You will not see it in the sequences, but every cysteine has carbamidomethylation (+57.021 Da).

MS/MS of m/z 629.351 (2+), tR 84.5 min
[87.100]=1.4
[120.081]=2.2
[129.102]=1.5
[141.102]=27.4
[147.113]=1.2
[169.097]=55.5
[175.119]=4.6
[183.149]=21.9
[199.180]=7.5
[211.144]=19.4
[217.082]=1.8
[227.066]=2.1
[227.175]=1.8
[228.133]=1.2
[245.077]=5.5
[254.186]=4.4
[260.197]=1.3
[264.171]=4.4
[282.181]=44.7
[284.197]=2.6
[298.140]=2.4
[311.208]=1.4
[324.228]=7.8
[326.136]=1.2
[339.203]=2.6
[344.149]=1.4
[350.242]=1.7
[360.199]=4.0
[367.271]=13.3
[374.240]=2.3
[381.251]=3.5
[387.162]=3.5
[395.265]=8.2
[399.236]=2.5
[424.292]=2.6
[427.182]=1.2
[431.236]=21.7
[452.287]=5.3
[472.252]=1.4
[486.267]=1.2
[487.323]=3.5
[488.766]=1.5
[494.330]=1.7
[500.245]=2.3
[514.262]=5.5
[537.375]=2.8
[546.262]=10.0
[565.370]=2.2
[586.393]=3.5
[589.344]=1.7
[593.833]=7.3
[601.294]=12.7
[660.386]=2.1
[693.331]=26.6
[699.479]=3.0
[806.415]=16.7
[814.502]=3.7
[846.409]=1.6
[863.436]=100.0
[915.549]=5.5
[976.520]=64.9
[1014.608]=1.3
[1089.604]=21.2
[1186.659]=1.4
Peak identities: 175.119 y1, 360.199 y4, 431.236 y5, 546.262 y6, 693.331 y7, 806.415 y8, 863.436 y9, 976.520 y10, 488.766 y10^2+, 1089.604 y11, 1186.659 y12, 593.833 y12^2+, 169.097 b2, 282.181 b3, 395.265 b4, 452.287 b5, 565.370 b6, 846.409 y9-NH3, 264.171 b3-H2O, 141.102 a2, 254.186 a3, 367.271 a4, 424.292 a5, 537.375 a6, 183.149 internal PI-CO, 199.180 internal II-CO, 211.144 internal PI, 227.175 internal II, 284.197 internal IIG, 324.228 internal PII, 381.251 internal PIIG, 494.330 internal PIIGI, 120.081 imm F
Top candidate: APIIGIFDAGGAR
Estimated confidence: 0.50
Next best: APIIGLFDAGGAR - 0.50
I/L variants: identical fragment masses.
Observed mass: 1256.687 Da
Apparently also in the isolation window: EDVTDIVLNIK (2+, m/z 629.85): 147.113 y1, 245.077 b2, 260.197 y2, 374.240 y3, 487.323 y4, 586.393 y5, 699.479 y6, 814.502 y7, 915.549 y8

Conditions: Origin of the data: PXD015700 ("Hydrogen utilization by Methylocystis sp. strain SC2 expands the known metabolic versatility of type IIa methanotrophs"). Sample origin: Methylocystis hydrogenophila. Sample details: strain: SC2; material: cells. The sample was digested using trypsin. The mass spectrometer was Q Exactive.